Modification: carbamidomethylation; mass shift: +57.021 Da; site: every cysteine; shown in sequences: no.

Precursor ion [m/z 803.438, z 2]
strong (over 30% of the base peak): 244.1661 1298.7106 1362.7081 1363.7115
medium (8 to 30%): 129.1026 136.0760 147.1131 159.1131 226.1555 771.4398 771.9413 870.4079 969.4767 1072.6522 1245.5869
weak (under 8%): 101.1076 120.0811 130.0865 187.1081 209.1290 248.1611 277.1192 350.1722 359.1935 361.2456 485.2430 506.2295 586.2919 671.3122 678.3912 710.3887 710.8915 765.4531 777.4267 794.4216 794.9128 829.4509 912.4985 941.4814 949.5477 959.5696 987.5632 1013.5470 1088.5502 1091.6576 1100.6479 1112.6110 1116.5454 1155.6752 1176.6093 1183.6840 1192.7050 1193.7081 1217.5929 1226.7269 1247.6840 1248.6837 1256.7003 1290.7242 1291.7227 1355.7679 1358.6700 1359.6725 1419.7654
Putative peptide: SVYTGIRPLIM[+15.9949]DPK - 0.99
Modified residues: oxidation on M11
Calculated mass: 1604.8596 Da
Order not fixed by the main ion series: S1-V2, T4-R7, P8-L9
Peak labels:
  244.1661 y2
  1298.7106 b12-CH4SO
  1363.7115 b12 M+1
  1362.7081 b12
  771.9413 parent-CH4SO++ M+1
  147.1131 y1
  226.1555 y2-H2O
  771.4398 parent-CH4SO++
  129.1026 y1-H2O
  1072.6522 a10
  159.1131 a2
  136.0760 Y immonium
  187.1081 b2
  1100.6479 b10
  777.4267 b7
  130.0865 y1-NH3
  1355.7679 y12-CH4SO
  1183.6840 b11-CH4SO
  1256.7003 y11
  987.5632 b9
  1248.6837 b11 M+1
  710.8915 y12++ M+1
  829.4509 y7
  1193.7081 y11-CH4SO M+1
  1192.7050 y11-CH4SO
  1419.7654 y12
  1091.6576 y10-CH4SO
  678.3912 y12-CH4SO++
  350.1722 b3
  710.3887 y12++
  586.2919 int. PLIM[+15.9949]D
  959.5696 a9
  1247.6840 b11
  359.1935 y3
  506.2295 y4
  765.4531 y7-CH4SO
  101.1076 K immonium

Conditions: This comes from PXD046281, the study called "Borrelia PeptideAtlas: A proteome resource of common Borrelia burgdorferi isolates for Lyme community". Material from Borreliella burgdorferi was analysed.